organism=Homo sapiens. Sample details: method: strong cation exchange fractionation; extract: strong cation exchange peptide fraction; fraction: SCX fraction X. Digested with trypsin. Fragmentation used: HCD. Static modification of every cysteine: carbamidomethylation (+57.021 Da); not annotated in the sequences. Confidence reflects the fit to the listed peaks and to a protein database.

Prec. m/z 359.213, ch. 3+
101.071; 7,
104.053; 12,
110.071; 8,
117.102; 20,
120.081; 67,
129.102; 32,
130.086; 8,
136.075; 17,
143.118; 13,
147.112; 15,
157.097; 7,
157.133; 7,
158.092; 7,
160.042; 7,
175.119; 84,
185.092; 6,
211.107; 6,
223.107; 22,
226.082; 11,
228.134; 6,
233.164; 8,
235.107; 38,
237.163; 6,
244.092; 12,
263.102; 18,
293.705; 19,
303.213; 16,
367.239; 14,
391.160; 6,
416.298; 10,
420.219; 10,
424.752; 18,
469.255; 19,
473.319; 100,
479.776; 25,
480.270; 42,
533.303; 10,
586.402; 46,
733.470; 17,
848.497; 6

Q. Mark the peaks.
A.
* 473.319 = y4+
* 175.119 = y1+
* 120.081 = imm. F
* 586.402 = y5+
* 480.270 = y8-NH3++
* 235.107 = internal-DF-CO
* 479.776 = y8-H2O++
* 293.705 = y5++
* 424.752 = y7++
* 263.102 = internal-DF
* 733.470 = y6+
* 303.213 = y2+
* 367.239 = y6++
* 244.092 = internal-QD
* 416.298 = y3+
* 101.071 = imm. Q
* 158.092 = y1-NH3+
* 228.134 = b2+
* 211.107 = b2-NH3+
* 391.160 = internal-QDF
* 237.163 = y4++
* 848.497 = y7+

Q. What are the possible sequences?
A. VQDFLGLKR
Reliability: probable, 90%
Not ruled out: VQDFLGIKR (unlikely, 10%)